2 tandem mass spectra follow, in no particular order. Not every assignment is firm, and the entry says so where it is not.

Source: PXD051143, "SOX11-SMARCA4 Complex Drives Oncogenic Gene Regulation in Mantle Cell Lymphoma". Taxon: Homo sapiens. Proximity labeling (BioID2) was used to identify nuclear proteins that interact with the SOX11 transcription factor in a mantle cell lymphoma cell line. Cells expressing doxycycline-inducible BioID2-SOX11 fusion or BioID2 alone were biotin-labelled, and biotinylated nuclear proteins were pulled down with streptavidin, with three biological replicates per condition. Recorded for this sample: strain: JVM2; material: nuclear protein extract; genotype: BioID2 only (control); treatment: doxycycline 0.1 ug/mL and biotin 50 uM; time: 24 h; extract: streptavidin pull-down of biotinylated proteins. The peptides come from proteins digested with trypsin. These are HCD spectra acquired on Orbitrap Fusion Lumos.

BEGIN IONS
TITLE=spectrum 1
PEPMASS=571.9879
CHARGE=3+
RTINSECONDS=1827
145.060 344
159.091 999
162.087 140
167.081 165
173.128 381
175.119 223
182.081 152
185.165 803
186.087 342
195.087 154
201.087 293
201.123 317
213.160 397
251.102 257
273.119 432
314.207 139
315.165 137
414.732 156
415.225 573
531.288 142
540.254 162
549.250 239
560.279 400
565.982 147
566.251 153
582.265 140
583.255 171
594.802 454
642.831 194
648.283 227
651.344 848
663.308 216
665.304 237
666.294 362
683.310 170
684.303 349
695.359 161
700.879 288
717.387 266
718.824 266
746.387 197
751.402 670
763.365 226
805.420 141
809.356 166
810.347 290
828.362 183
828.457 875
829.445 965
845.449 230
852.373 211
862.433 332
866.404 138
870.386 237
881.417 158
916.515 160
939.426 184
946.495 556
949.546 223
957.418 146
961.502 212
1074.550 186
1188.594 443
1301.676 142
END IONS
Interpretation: VLTVINQTQK[+58.0055]ENLR
Assignment confidence: 0.75
Interpreted peaks: {"y1": 175.119, "a2": 185.165, "b2": 213.160, "b3": 314.207, "y4": 531.288, "prec-H2O+++": 565.982, "y9++": 594.802, "y10-NH3++": 642.831, "y10++": 651.344, "y11++": 700.879, "y5": 717.387, "y12++": 751.402, "y6": 845.449, "y7": 946.495, "y8": 1074.550, "y9": 1188.594, "y10": 1301.676}

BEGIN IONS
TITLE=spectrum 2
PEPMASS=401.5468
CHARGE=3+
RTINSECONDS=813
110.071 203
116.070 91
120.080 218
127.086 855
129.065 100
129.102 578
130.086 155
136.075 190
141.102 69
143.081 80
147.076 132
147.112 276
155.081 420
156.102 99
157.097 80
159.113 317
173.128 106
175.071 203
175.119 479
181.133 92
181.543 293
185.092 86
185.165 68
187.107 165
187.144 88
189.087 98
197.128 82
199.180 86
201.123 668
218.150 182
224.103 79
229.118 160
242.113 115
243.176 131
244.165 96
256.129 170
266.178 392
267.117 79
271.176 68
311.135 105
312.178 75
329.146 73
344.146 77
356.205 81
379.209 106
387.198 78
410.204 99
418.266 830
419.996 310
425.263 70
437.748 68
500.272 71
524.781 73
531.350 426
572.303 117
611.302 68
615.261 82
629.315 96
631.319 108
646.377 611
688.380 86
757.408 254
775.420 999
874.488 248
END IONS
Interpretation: GPSSVEDIK[+72.0211]AK
Assignment confidence: 0.75
Interpreted peaks: {"a2": 127.086, "y1-H2O": 129.102, "y1-NH3": 130.086, "int SS-CO": 147.076, "y1": 147.112, "b2": 155.081, "int PS-CO": 157.097, "int SV-CO": 159.113, "int SS": 175.071, "int PS": 185.092, "int SV": 187.107, "y2-NH3": 201.123, "y2": 218.150, "b3-H2O": 224.103, "int VE": 229.118, "b3": 242.113, "y4++": 266.178, "b4-H2O": 311.135, "b4": 329.146, "int VED": 344.146, "y6-H2O++": 379.209, "b5-H2O": 410.204, "y3": 418.266, "y7++": 437.748, "int DIK[+72.0211]A": 500.272, "y9++": 524.781, "y4": 531.350, "int PSSVED": 615.261, "y5": 646.377, "y6-H2O": 757.408, "y6": 775.420, "y7": 874.488}